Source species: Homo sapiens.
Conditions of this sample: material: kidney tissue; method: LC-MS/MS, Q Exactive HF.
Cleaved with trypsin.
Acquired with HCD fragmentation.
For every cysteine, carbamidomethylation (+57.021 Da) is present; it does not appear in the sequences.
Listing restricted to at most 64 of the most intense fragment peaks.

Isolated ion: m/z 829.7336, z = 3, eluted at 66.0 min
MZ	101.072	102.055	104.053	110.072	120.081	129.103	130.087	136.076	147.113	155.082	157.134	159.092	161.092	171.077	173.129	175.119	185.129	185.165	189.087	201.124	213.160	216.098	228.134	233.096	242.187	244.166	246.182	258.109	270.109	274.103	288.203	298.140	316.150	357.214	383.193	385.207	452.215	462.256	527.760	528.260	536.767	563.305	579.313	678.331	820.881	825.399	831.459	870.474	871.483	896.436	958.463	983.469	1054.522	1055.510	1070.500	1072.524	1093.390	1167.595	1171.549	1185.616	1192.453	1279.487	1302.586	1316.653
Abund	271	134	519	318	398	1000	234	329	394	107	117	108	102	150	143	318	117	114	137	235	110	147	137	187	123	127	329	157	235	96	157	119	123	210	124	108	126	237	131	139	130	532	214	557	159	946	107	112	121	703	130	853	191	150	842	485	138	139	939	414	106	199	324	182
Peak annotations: y1 = 147.113, y2 = 246.182, y4 = 462.256, y5 = 563.305, y6 = 678.331, y7 = 825.399, y8 = 896.436, y9 = 983.469, y10 = 1070.500, y11 = 1171.549, y12 = 1302.586, b2 = 242.187, b3 = 357.214, b8 = 870.474, b10 = 1072.524, b10++ = 536.767, b11 = 1185.616, b12 = 1316.653, y1-H2O = 129.103, y1-NH3 = 130.087, b10-H2O = 1054.522, b10-NH3 = 1055.510, b10-H2O++ = 527.760, b10-NH3++ = 528.260, b11-H2O = 1167.595, int. TS-CO = 161.092, int. TS-H2O = 171.077, int. SL-CO = 173.129, int. TS = 189.087, int. SL = 201.124, int. SQ = 216.098, int. LN = 228.134, int. MT = 233.096, int. ADS = 274.103, int. DSL-H2O = 298.140, int. DSL = 316.150, imm. Q = 101.072, imm. M = 104.053, imm. F = 120.081, b8 13C = 871.483
Candidate: LKDLNSQADSLMTSSAFDTSQ[Deamidated]VK
Conf.: 99%
Not ruled out: none found
PTMs: deamidation on Q21
Chemical formula: C104H171N27O41S
Precursor error: -2.3 ppm